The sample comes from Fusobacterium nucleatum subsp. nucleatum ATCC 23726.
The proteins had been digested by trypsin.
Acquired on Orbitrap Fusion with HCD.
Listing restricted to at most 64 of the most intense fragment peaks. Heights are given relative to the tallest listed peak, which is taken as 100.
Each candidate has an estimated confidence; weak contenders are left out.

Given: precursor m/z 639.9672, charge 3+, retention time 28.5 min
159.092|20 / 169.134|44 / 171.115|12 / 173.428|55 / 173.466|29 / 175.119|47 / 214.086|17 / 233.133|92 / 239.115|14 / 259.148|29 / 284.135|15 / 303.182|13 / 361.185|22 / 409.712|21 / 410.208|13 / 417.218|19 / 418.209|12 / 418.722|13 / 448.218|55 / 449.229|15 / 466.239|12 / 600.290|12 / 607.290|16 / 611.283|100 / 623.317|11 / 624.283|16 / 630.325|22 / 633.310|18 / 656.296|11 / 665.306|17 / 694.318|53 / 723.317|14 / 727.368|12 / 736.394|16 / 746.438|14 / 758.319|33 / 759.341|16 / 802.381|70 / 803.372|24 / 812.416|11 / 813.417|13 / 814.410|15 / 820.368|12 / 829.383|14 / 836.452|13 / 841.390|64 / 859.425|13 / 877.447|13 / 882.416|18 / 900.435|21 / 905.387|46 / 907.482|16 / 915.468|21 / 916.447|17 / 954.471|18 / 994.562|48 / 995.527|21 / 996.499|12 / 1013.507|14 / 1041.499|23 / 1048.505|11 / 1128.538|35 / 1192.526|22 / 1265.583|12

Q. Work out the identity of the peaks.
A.
175.119 y1
233.133 a2
361.185 y3
448.218 y4
611.283 y5
656.296 y11-H2O++
665.306 y11++
694.318 y6-CH4SO
758.319 y6
820.368 y14-H2O++
829.383 y14++
841.390 y7-CH4SO
882.416 b8-H2O
900.435 b8
905.387 y7
954.471 y8-CH4SO
996.499 b9-NH3
1013.507 b9
1041.499 y9-CH4SO
1128.538 y10-CH4SO
1192.526 y10

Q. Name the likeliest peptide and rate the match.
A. M[Oxidation]INLTHSSIFM[Oxidation]YSADR
Probability correct: 99%

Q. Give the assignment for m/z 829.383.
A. The signal at m/z 829.383 is annotated y14++: the last 14 residues (NLTHSSIFMYSADR), charge 2+.